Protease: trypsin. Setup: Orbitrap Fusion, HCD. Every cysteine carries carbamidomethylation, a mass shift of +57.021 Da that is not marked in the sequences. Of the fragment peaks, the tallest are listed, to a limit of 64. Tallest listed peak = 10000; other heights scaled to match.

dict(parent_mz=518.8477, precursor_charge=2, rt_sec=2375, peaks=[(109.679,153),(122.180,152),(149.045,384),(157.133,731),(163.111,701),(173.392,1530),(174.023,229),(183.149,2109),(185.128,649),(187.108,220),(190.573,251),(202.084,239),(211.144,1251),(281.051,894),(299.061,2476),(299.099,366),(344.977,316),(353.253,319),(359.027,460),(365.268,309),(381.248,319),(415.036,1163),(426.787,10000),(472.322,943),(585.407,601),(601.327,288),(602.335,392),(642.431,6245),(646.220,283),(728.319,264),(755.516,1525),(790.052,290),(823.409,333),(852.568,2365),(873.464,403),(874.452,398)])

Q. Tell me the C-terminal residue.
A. R, that is, arginine.

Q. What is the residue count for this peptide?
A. 10 residues.

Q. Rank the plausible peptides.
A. LAPIGIAILR
Certainty: very strong, 99%

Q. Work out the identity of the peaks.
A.
a2+	157.133
internal PI-CO	183.149
b2+	185.128
internal PI	211.144
internal PIGI	381.248
y8++	426.787
y4+	472.322
y5+	585.407
y6+	642.431
y7+	755.516
y8+	852.568

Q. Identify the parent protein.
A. Isoprenylcysteine carboxyl methyltransferase (ICMT) family protein (FEAC_13470, A0A0D8FU98), residues 121 to 130.

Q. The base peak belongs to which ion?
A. The annotation at m/z 426.787 is y8++, which stands for the last 8 residues (PIGIAILR), charge 2+.